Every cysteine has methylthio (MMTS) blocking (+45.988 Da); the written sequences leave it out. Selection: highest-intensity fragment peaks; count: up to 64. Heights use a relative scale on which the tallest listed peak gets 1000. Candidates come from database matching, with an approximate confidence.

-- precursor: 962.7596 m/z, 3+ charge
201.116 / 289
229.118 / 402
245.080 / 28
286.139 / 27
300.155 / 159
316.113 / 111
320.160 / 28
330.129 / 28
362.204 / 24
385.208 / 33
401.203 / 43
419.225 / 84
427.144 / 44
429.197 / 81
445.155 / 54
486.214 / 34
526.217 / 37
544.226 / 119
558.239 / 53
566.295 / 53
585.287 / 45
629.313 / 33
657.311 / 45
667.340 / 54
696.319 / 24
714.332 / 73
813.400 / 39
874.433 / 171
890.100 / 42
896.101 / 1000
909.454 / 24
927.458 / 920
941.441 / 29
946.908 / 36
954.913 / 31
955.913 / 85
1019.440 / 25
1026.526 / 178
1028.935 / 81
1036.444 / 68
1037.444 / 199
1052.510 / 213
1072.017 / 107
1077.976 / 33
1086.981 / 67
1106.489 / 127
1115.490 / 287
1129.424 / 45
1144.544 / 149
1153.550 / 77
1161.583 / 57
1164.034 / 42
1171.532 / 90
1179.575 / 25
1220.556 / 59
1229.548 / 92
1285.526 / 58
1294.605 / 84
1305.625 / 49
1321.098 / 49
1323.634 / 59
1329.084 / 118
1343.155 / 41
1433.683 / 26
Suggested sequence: VEAEDLGVYYCFQGSH[Oxidation]VPYTFGGGTK
Chance of being right: 90%
Mods: oxidation on H16
Theoretical neutral mass: 2885.2677 Da
Explained intensity: 56%
Cleavages seen: 17 of 25
Measured neutral mass: 2885.257 Da
Residues the ladder does not order: V1-E2, Y10-Q13, G14-S15, G23-K26
Fragment ions: 927.458 y9 | 229.118 b2 | 1115.490 y20++ | 1037.444 y18++ | 1026.526 y10 | 300.155 b3 | 1106.489 y20-H2O++ | 544.226 b5 | 316.113 internal AED | 1229.548 y22++ | 955.913 y17++ | 419.225 y5 | 429.197 b4 | 1028.935 b18++ | 714.332 b7 | 1086.981 y19++ | 1323.634 y13 | 667.340 y7 | 445.155 internal EAED | 566.295 y6 | 1305.625 y13-H2O | 657.311 b6 | 401.203 a4 | 813.400 b8 | 526.217 b5-H2O | 946.908 y17-H2O++ | 629.313 a6 | 1077.976 y19-H2O++ | 385.208 internal DLGV | 330.129 internal EAE | 320.160 internal GVY | 286.139 internal DLG | 1433.683 y14-H2O | 1179.575 y11 | 696.319 b7-H2O | 909.454 y9-H2O | 362.204 y4

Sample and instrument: The proteins were cleaved with trypsin. Spectrometer: LTQ Orbitrap Elite.